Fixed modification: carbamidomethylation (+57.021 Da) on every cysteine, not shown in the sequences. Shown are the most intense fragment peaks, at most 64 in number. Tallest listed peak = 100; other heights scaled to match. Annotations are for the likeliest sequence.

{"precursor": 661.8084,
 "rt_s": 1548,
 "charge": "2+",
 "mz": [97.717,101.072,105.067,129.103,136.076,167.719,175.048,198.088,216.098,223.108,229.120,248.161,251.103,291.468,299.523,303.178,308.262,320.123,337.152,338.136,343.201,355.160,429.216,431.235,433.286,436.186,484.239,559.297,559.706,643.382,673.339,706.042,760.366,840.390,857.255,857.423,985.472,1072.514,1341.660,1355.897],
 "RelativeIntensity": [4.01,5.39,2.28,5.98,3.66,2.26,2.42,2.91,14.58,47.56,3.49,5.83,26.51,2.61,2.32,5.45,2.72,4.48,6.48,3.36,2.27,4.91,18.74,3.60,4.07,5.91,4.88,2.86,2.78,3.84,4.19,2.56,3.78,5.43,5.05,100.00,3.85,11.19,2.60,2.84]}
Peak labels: 303.178 y(2) +QR, 431.235 y(3) +Q, 559.297 y(4) +Q, 673.339 y(5) +N, 760.366 y(6) +S, 857.423 y(7) +P, 429.216 y(7)++, 985.472 y(8) +Q, 1072.514 y(9) +S, 251.103 b(2) +SY, 338.136 b(3) +S, 840.390 y(7)-NH3, 484.239 y(8)-H2O++, 320.123 b(3)-H2O, 223.108 a(2), 198.088 internal SQ-H2O, 216.098 internal SQ, 101.072 imm Q, 136.076 imm Y
Likeliest peptide: SYSQPSNQQQR
Posterior probability: 0.99
Mods: none | Chemical formula: C53H83N19O21 | Intensity explained: 78% | Cleavages seen: 8 of 10 | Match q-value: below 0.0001 | Residues the ladder does not order: S1-Y2, Q10-R11

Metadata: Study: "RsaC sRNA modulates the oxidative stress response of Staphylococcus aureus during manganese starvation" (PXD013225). organism=Staphylococcus aureus. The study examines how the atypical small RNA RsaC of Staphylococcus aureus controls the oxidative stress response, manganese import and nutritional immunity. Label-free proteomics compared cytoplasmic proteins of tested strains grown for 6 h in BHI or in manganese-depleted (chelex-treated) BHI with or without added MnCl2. Experimental condition: material: cytoplasmic proteins; method: label-free nanoLC-MS/MS. Proteins were digested with trypsin.